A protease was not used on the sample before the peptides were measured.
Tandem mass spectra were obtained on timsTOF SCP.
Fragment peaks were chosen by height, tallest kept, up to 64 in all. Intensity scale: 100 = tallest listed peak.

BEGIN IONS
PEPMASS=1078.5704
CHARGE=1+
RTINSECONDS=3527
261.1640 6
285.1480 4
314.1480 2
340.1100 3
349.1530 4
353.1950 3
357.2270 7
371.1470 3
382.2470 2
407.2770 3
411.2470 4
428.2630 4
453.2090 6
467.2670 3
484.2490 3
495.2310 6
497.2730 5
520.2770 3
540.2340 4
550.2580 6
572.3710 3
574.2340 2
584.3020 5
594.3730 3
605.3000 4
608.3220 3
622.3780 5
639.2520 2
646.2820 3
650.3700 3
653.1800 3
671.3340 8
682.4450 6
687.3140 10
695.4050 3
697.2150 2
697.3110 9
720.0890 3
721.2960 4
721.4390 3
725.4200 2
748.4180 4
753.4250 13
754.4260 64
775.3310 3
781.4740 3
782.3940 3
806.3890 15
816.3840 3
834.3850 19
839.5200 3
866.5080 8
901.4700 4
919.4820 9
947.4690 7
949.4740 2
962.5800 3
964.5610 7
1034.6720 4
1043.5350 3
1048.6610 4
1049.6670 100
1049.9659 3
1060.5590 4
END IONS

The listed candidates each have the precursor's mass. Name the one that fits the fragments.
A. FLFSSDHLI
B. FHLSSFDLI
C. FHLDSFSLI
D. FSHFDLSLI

A; FLFSSDHLI.

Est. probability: 99%
What each peak is: 261.1640 = b2+; 382.2470 = y3+; 497.2730 = y4+; 584.3020 = y5+; 671.3340 = y6+; 697.3110 = b6+; 806.3890 = a7+; 816.3840 = b7-H2O+; 834.3850 = b7+; 919.4820 = a8+; 947.4690 = b8+; 1060.5590 = p-H2O+